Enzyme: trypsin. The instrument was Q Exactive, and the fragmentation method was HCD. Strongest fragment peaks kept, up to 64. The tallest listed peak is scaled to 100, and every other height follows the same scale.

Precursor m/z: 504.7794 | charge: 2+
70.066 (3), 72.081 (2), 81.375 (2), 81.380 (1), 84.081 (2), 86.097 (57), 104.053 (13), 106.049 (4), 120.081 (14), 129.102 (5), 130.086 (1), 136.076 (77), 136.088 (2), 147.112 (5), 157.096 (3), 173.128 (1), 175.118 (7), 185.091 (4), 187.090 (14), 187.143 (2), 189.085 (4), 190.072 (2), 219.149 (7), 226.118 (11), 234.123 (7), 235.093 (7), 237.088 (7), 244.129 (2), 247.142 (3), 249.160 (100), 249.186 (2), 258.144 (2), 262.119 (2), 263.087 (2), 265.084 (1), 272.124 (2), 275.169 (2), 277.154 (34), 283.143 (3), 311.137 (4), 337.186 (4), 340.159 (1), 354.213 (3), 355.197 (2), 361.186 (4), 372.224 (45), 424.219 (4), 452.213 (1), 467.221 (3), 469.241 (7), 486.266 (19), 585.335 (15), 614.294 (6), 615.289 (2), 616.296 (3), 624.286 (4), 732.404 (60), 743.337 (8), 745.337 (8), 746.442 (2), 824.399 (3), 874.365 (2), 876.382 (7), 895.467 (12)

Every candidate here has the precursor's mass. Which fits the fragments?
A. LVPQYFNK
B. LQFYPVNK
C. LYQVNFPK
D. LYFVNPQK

D fits best. Matched b and y ions: 2 for A, 2 for B, 4 for C and 9 for D.

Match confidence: very high
Interpreted peaks: 147.112 y1 | 275.169 y2 | 372.224 y3 | 486.266 y4 | 585.335 y5 | 732.404 y6 | 895.467 y7 | 277.154 b2 | 424.219 b3 | 129.102 y1-H2O | 130.086 y1-NH3 | 258.144 y2-NH3 | 354.213 y3-H2O | 355.197 y3-NH3 | 469.241 y4-NH3 | 249.160 a2 | 219.149 internal-FV-CO | 226.118 internal-PQ | 247.142 internal-FV | 283.143 internal-YF-CO | 311.137 internal-YF | 340.159 internal-NPQ | 361.186 internal-FVN | 70.066 imm(P) | 72.081 imm(V) | 84.081 imm(K-NH3) | 86.097 imm(L/I) | 120.081 imm(F) | 136.076 imm(Y)